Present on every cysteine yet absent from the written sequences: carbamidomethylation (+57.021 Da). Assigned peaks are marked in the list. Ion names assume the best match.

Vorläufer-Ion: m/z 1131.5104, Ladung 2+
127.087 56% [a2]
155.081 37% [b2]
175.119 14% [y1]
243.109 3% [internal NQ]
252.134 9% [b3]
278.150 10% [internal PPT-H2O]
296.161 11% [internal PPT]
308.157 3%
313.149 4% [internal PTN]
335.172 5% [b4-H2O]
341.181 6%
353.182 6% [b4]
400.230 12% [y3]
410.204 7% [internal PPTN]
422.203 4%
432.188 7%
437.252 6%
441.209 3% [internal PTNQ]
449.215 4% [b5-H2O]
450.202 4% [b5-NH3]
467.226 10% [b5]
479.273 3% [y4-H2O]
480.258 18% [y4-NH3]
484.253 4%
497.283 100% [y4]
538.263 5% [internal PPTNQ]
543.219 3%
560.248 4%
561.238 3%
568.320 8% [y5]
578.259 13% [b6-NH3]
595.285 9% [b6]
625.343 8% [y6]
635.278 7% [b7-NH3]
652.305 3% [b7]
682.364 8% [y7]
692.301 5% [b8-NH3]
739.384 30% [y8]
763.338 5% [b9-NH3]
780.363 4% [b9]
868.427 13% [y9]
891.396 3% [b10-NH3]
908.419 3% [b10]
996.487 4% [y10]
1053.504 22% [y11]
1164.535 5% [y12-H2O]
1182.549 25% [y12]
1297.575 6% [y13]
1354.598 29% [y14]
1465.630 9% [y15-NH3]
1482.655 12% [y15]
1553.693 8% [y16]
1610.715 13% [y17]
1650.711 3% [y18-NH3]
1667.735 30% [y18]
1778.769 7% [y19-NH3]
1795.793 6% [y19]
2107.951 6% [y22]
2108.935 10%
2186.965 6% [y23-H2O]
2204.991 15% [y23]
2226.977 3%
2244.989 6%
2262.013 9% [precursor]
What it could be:
1. GPPTNQGGAQGDEGQEGGGAPPQR (0.99)
Mods: none
Chemical formula: C90H140N32O37
Theoretical neutral mass: 2261.0057 Da
Matched intensity: 92%
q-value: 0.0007
Protein: SFRICE_004647 (LOC118263282, A0A2H1WRS1)
Location: 156-179
Observed mass: 2261.006 Da

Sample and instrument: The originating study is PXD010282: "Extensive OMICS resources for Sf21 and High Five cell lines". The study covers Spodoptera frugiperda and Trichoplusia ni. Conditions of this sample: strain: Sf21; material: cells; extract: tryptic peptides, high pH reversed-phase prefractionated; method: MaxQuant Andromeda peak list, HCD FTMS. For digestion, trypsin was used. The software merged each recognised isotope cluster into one peak at charge 1.